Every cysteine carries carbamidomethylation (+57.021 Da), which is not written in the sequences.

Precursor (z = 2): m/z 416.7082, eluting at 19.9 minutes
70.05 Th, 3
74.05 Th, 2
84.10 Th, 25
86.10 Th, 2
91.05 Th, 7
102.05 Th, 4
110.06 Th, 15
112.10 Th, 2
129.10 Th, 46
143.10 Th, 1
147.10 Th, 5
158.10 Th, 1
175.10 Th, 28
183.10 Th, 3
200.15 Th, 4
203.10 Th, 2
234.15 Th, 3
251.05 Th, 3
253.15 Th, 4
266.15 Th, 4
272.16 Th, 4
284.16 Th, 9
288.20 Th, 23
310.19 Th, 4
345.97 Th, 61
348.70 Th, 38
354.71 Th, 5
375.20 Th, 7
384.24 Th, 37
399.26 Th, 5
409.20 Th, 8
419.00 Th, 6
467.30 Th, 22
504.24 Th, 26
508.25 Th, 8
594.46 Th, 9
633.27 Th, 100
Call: AKEEAER
Confidence: possible, 60%
Interpreted peaks:
633.27 → y(5)
504.24 → y(4)
375.20 → y(3)

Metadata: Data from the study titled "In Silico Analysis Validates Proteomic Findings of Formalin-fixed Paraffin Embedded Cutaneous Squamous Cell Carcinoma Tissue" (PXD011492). The sample is from Homo sapiens. The sample: material: skin tissue, formalin-fixed paraffin-embedded, laser-capture microdissected; clinical group: cutaneous squamous cell carcinoma tumor. Digestion protease: trypsin. Recorded on LTQ Orbitrap.